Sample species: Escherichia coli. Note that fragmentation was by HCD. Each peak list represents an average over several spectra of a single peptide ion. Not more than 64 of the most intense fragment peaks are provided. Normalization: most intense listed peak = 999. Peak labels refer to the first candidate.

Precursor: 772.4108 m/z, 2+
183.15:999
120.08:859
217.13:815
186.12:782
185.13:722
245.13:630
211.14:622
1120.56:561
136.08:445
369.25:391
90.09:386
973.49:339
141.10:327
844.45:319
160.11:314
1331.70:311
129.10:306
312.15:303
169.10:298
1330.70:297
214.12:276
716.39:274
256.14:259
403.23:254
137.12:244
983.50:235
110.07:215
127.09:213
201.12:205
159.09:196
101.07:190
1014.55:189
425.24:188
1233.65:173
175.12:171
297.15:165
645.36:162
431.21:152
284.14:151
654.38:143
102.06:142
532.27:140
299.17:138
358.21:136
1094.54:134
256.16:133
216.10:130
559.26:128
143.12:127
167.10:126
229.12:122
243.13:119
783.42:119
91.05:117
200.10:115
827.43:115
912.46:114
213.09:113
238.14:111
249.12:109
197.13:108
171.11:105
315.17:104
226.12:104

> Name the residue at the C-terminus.
R, arginine.

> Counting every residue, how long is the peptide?
Residue count: 13.

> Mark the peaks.
185.13: y1 +R(+10)
256.16: y2 +A
403.23: y3 +F
532.27: y4 +E
645.36: y5 +L
716.39: y6 +A
844.45: y7 +Q
973.49: y8 +E
1120.56: y9 +F
1233.65: y10 +L
1330.70: y11 +P
214.12: b2 +NV
827.43: y7-NH3
186.12: a2
358.21: PLF internal
101.07: imm Q
102.06: imm E
120.08: imm F
1331.70: y11 13C

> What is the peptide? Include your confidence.
NVPLFEQALEFAR(+10)
Probability correct: 0.99

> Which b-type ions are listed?
b2.

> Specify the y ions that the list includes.
y1, y2, y3, y4, y5, y6, y7, y8, y9, y10 and y11.

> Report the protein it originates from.
Isoaspartyl dipeptidase (iadA, P39377), residues 234 to 246.